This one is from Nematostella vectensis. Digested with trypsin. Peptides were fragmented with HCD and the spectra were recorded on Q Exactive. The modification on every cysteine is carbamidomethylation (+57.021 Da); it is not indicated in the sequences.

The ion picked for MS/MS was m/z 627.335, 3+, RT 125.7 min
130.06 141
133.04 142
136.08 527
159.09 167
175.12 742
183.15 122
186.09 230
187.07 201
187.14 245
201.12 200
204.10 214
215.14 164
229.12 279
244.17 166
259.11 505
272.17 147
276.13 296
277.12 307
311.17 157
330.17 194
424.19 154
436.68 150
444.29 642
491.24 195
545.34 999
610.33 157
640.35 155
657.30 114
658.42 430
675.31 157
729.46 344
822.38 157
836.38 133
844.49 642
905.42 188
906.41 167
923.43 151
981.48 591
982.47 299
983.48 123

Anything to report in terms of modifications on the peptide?
Nope.

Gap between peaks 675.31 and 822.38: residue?
It works out to 147.07, which fits phenylalanine (F) (residue mass 147.07).

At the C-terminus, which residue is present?
Arginine, i.e. R.

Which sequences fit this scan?
NPVNSYFTIDAITGVIR - 99%

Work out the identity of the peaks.
545.34 = y5, 175.12 = y1, 444.29 = y4, 844.49 = y8, 136.08 = imm Y, 658.42 = y6, 729.46 = y7, 229.12 = int ID, 187.14 = int TI-CO, 187.07 = int DA, 201.12 = int ID-CO, 330.17 = int TID, 905.42 = b8-H2O, 215.14 = int TI, 311.17 = b3, 675.31 = b6, 822.38 = b7, 923.43 = b8, 657.30 = b6-H2O

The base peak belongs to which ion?
At m/z 545.34: y5, corresponding to the last 5 residues (TGVIR), charge 1+.

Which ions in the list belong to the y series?
y1, y4, y5, y6, y7 and y8.